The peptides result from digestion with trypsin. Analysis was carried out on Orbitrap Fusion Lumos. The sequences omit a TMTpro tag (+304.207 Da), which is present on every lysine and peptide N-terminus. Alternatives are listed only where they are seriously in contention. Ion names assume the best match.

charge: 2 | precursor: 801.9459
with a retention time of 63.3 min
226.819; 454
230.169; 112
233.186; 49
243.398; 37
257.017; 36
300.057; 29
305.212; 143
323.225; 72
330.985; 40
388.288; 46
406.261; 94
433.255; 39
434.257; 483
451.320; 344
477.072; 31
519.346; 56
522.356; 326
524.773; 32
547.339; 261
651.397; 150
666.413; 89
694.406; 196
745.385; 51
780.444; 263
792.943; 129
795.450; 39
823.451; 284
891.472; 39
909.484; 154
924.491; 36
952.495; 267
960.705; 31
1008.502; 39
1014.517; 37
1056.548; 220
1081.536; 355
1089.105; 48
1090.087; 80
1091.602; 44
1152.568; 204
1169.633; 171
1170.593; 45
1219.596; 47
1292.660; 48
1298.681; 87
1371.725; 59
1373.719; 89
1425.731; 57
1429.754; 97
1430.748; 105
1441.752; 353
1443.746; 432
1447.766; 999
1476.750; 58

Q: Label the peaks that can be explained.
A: 434.257 = b1; 1081.536 = b6; 451.320 = y1; 522.356 = y2; 823.451 = b4; 952.495 = b5; 780.444 = y4; 547.339 = b2; 1056.548 = y6; 1152.568 = b7; 694.406 = b3; 1169.633 = y7; 909.484 = y5; 651.397 = y3; 305.212 = intact tag; 792.943 = precursor-H2O²⁺; 406.261 = a1; 666.413 = a3; 519.346 = a2; 891.472 = y5-H2O; 795.450 = a4

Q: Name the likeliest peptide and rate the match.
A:
1. ELFEEQ[Deamidated]AK | 0.99